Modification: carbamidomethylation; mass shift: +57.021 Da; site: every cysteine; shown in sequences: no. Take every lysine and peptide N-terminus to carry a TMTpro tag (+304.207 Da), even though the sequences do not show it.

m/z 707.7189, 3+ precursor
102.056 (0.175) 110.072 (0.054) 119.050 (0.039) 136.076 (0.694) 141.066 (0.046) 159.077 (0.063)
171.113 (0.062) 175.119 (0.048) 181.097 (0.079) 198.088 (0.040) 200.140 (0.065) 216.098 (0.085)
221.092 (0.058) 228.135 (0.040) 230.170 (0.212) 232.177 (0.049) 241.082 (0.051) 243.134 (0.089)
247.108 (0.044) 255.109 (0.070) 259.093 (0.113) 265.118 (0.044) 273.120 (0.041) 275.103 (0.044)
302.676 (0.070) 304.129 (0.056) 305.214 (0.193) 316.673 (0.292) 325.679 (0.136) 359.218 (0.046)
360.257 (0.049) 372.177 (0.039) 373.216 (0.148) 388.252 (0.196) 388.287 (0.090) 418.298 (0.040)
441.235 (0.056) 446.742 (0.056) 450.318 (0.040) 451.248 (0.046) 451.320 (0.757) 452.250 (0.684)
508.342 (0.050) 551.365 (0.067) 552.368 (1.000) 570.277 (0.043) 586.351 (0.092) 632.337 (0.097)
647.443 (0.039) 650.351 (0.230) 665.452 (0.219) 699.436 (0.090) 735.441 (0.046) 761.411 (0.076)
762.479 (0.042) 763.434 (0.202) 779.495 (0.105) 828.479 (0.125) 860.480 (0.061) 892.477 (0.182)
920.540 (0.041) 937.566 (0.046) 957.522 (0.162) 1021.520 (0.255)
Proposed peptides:
1) M(+15.99)PTLEEYGTNLTK, almost certain, 99%
Modified residues: oxidation on M1; Formula: C81[13C]14H155N17[15N]4O30S; Precursor error: +1.3 ppm; Bonds covered: 10 of 12; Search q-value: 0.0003; Neutral mass: 2120.135 Da
Fragment assignments: 102.056 (immonium E); 136.076 (immonium Y); 141.066 (int(GT-H2O)); 159.077 (int(GT)); 198.088 (int(TN-H2O)); 200.140 (int(NL-CO)); 216.098 (int(TN)); 221.092 (int(YG)); 228.135 (int(NL)); 241.082 (int(EE-H2O)); 243.134 (int(LE)); 255.109 (int(GTN-H2O)); 259.093 (int(EE)); 273.120 (int(GTN)); 305.214 (cleaved tag); 372.177 (int(LEE)); 441.235 (int(PTLE)); 451.320 (y1+); 452.250 (b1+); 552.368 (y2+); 570.277 (int(PTLEE)); 586.351 (b3-CH4SO+); 632.337 (b3-H2O+); 647.443 (y3-H2O+); 650.351 (b3+); 665.452 (y3+); 699.436 (b4-CH4SO+); 735.441 (a4+); 763.434 (b4+); 779.495 (y4+); 828.479 (b5-CH4SO+); 892.477 (b5+); 920.540 (y6-NH3+); 937.566 (y6+); 957.522 (b6-CH4SO+); 1021.520 (b6+)

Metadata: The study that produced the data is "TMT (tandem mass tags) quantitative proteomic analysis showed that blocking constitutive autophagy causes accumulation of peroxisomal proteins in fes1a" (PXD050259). Taxon: Arabidopsis thaliana. Conditions of this sample: material: seedlings; medium: MS solid medium. Proteolysis was carried out with trypsin. Run on Q Exactive HF, fragmented with HCD.